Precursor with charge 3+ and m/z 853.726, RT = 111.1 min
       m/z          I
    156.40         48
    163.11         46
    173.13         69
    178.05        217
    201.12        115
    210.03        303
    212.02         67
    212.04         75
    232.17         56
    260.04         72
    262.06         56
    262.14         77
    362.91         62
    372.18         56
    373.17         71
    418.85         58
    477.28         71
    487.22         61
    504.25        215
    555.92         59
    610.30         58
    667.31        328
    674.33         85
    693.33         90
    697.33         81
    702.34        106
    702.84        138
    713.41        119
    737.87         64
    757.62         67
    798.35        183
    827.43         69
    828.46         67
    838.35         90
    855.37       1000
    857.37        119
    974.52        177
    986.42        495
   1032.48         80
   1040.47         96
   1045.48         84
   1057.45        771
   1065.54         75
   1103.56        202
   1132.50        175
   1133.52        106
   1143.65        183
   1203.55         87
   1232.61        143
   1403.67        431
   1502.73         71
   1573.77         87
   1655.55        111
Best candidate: VTYLVHNFEEGGGVAMGMYNQDK
Est. probability: 99%
Calculated monoisotopic mass: 2558.1570 Da
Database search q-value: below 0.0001
Species: Homo sapiens
Residues the ladder does not order: V1-T2, Y3-L4, V5-H6, N7-F8, N20-Q21, D22-K23
Peak annotations:
a(2) 173.13
b(2) 201.12
y(2) 262.14
y(3)-NH3 373.17
b(4) 477.28
y(4)-NH3 487.22
y(4) 504.25
y(5) 667.31
b(13)-H2O²⁺ 693.33
b(13)²⁺ 702.34
b(13)²⁺ M+1 702.84
b(6) 713.41
y(6) 798.35
y(7)-NH3 838.35
y(7) 855.37
b(8) 974.52
y(8) 986.42
y(9) 1057.45
b(9) 1103.56
b(10) 1232.61
b(13) 1403.67
b(14) 1502.73
b(15) 1573.77

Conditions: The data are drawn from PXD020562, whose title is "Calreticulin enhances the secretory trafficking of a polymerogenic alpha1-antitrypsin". Sample organism: Homo sapiens. Proteins were proteolysed with trypsin. For these spectra the fragmentation method was HCD.